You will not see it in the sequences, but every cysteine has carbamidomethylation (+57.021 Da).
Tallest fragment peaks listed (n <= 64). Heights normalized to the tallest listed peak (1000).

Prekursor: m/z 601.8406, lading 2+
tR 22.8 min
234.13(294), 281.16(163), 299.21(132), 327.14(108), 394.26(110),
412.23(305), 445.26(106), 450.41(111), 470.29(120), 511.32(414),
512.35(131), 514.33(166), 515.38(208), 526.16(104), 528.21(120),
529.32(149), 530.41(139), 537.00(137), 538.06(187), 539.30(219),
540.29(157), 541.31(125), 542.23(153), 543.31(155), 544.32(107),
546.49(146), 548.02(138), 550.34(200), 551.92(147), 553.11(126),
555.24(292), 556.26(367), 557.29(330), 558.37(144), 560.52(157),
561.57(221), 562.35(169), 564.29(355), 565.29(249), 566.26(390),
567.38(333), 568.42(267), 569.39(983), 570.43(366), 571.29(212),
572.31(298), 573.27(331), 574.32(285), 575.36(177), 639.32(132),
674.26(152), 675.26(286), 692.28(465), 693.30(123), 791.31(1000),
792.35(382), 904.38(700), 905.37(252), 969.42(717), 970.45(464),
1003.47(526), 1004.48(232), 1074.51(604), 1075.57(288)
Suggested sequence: KAVIVQNTDSK
ID confidence: 0.99
Other candidates: none found
Formula: C51H91N15O18
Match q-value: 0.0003
Measured neutral mass: 1201.667 Da
Residues whose order the peaks leave open: N7-D9, S10-K11
Fragment matches: 234.13 is y2; 564.29 is y5; 692.28 is y6; 791.31 is y7; 904.38 is y8; 1003.47 is y9; 1074.51 is y10; 299.21 is b3; 412.23 is b4; 511.32 is b5; 639.32 is b6; 969.42 is b9; 674.26 is y6-H2O; 675.26 is y6-NH3; 281.16 is b3-H2O; 394.26 is b4-H2O; 512.35 is b5 M+1; 693.30 is y6 M+1; 792.35 is y7 M+1; 905.37 is y8 M+1; 970.45 is b9 M+1; 1004.48 is y9 M+1; 1075.57 is y10 M+1

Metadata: Origin (species): Trypanosoma cruzi Dm28c. The sample: strain: Dm28c; treatment: pull-down bait TcSub2. Enzyme: trypsin. Note that the instrument was LTQ Orbitrap XL ETD. Fragment m/z values are accurate only to about 0.5.